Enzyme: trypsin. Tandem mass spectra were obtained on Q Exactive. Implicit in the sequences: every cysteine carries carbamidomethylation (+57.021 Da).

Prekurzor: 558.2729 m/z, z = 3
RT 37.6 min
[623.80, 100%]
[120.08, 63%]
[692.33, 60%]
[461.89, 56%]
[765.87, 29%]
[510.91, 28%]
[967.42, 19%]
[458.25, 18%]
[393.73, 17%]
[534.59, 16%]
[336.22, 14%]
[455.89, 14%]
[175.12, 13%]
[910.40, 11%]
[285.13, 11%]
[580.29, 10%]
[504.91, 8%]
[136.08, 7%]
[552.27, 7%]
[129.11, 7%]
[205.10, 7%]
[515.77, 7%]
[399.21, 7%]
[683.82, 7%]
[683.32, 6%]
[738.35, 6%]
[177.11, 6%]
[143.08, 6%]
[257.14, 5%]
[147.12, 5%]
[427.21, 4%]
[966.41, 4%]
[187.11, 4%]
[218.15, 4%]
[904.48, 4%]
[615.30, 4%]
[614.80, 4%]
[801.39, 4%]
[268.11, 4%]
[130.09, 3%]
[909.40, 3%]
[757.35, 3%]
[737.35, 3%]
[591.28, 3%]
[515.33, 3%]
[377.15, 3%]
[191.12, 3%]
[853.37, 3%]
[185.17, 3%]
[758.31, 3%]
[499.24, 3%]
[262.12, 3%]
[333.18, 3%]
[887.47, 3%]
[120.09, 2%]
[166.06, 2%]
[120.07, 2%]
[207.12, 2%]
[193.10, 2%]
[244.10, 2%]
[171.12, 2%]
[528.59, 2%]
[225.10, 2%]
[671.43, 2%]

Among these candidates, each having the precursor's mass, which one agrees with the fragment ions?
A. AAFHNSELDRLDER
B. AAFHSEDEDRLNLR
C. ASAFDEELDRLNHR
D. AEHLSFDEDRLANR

B, peptide AAFHSEDEDRLNLR. Matched b and y ions per candidate: 5 for A, 13 for B, 1 for C and 1 for D.

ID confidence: 99%
What each peak is: 205.10 b4-H2O++, 257.14 int(FH-CO), 285.13 int(FH), 336.22 y5++, 393.73 y6++, 399.21 a4+, 427.21 b4+, 458.25 y7++, 461.89 y11+++, 510.91 y12+++, 515.33 y4+, 515.77 y8++, 534.59 y13+++, 552.27 parent-H2O+++, 580.29 y9++, 614.80 y10-H2O++, 615.30 y10-NH3++, 623.80 y10++, 671.43 y5+, 683.82 y11-NH3++, 692.33 y11++, 757.35 y12-NH3++, 758.31 b7+, 765.87 y12++, 801.39 y13++